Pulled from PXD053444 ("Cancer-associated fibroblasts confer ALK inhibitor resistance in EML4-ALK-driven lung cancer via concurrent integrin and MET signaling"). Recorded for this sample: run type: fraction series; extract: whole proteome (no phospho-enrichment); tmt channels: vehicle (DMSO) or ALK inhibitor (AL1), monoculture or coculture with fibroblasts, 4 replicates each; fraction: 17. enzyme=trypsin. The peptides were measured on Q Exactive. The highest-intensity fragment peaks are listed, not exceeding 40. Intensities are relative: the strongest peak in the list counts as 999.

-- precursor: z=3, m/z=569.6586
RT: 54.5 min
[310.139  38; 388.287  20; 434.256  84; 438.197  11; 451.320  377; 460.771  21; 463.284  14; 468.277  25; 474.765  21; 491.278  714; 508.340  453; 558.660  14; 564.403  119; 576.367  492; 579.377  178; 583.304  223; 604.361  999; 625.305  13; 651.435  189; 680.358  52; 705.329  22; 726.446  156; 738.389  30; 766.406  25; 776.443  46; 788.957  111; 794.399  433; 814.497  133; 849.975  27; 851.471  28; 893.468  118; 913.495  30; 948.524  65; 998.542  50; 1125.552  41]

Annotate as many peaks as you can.
y1 (451.320) | b1 (468.277) | y2 (564.403) | b2 (583.304) | y3 (651.435) | b3 (680.358) | a4 (766.406) | b4 (794.399) | y4 (814.497) | b5 (893.468) | b7-18 (1125.552)

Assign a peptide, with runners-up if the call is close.
[+304.2071]-YDPNVYSIK[+304.2071] (99%)

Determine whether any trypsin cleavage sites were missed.
Missed sites: 0.